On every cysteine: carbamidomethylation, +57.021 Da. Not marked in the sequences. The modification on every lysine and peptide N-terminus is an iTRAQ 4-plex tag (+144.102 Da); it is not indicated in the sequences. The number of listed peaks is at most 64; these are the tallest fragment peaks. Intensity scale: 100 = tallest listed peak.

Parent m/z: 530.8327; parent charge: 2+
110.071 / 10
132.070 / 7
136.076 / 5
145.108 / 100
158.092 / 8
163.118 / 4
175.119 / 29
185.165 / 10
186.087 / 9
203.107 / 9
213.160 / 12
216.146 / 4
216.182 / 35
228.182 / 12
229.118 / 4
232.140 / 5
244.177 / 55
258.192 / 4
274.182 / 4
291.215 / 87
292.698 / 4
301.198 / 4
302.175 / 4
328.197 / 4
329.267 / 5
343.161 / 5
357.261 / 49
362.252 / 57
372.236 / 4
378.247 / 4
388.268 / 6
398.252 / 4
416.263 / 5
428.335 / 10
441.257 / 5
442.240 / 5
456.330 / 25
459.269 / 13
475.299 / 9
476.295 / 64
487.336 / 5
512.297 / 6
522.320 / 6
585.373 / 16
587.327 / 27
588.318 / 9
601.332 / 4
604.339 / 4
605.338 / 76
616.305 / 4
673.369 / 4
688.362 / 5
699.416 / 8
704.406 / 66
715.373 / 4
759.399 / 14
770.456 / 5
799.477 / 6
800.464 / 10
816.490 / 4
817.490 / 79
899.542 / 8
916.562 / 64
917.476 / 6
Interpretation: VLVENAK (0.99)
PTMs: only the fixed ones
Theoretical neutral mass: 1059.6532 Da
Explained intensity: 74%
Bonds covered: 6 of 6
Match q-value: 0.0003
Protein: EF-hand domain-containing protein 1 (Efhc1, Q9D9T8)
Protein positions: 300-306
Taxon: Mus musculus
Observed mass: 1059.651 Da
Peak identities:
291.22 y1
362.25 y2
476.30 y3
605.34 y4
704.41 y5
817.49 y6
244.18 b1
357.26 b2
456.33 b3
585.37 b4
699.42 b5
770.46 b6
459.27 y3-NH3
587.33 y4-H2O
799.48 y6-H2O
800.46 y6-NH3
216.18 a1
329.27 a2
428.34 a3
522.32 prec-NH3^2+
158.09 NA-CO internal
185.17 LV-CO internal
186.09 NA internal
213.16 LV internal
229.12 VE internal
343.16 VEN internal
145.11 cleaved tag

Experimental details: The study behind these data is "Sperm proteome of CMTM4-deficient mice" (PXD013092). This one is from Mus musculus. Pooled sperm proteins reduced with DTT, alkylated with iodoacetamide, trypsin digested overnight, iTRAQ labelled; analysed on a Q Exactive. Sample details: material: sperm; itraq mix: Cmtm4 knockout and wild type. Proteolytic enzyme: trypsin. The peptides were measured on Q Exactive.